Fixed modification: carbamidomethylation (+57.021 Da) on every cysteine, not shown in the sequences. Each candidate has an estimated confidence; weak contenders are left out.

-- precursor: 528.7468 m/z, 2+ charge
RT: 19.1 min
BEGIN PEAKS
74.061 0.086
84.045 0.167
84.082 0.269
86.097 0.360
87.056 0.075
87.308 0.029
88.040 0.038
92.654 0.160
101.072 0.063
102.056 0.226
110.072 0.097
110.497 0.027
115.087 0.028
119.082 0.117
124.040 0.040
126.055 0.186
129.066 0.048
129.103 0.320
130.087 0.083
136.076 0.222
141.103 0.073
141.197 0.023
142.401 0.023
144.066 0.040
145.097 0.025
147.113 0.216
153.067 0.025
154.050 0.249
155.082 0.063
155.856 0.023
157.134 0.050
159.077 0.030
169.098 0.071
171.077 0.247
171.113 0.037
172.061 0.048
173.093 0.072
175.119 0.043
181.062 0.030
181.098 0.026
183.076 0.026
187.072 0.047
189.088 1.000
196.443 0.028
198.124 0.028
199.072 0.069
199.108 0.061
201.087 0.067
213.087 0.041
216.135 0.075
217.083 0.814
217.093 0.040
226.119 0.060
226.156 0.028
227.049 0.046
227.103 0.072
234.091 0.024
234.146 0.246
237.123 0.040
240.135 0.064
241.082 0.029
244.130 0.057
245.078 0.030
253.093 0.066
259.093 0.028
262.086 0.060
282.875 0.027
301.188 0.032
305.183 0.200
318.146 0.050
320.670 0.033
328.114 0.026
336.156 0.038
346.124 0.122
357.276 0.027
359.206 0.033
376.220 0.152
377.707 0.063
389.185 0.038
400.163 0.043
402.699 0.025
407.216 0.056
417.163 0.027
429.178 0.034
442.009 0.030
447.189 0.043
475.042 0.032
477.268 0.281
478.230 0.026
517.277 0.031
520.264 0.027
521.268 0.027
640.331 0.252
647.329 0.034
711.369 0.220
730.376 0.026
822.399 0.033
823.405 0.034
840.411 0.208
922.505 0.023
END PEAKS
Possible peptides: {"SEEAYTAASK": "99%"}
Modifications: none
Mass error: +1.8 ppm
Bond coverage: 8 of 9
Protein match: 14-3-3 domain-containing protein (ywhaq, A0A671YPV9)
Residues: 163-172
Protein's organism: Sparus aurata
Ion assignments: {"189.09": "a2+", "217.08": "b2+", "129.10": "y1-H2O+", "477.27": "y5+", "84.08": "imm(K-NH3)", "640.33": "y6+", "234.15": "y2+", "102.06": "imm(E)", "136.08": "imm(Y)", "711.37": "y7+", "147.11": "y1+", "840.41": "y8+", "305.18": "y3+", "84.05": "imm(E-H2O)", "376.22": "y4+", "346.12": "b3+", "74.06": "imm(T)", "130.09": "y1-NH3+", "216.14": "y2-H2O+", "173.09": "internal-TA", "199.07": "b2-H2O+", "201.09": "internal-EA", "155.08": "internal-TA-H2O", "226.12": "internal-TAA-H2O", "244.13": "internal-TAA", "318.15": "internal-AYT-H2O", "336.16": "internal-AYT", "823.41": "y8-H2O+ isotope", "320.67": "y6++", "822.40": "y8-H2O+", "159.08": "internal-AS", "241.08": "internal-EE-H2O", "259.09": "internal-EE", "417.16": "b4+", "183.08": "internal-EA-H2O", "328.11": "b3-H2O+", "145.10": "internal-TA-CO"}

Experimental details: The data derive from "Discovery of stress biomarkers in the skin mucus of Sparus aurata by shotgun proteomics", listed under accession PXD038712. The sample comes from Sparus aurata. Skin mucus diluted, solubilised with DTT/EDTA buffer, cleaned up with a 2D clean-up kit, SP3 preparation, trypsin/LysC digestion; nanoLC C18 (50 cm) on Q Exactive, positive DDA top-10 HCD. The sample: material: skin mucus; treatment: hypoxia. Protease: trypsin. Spectra from Q Exactive.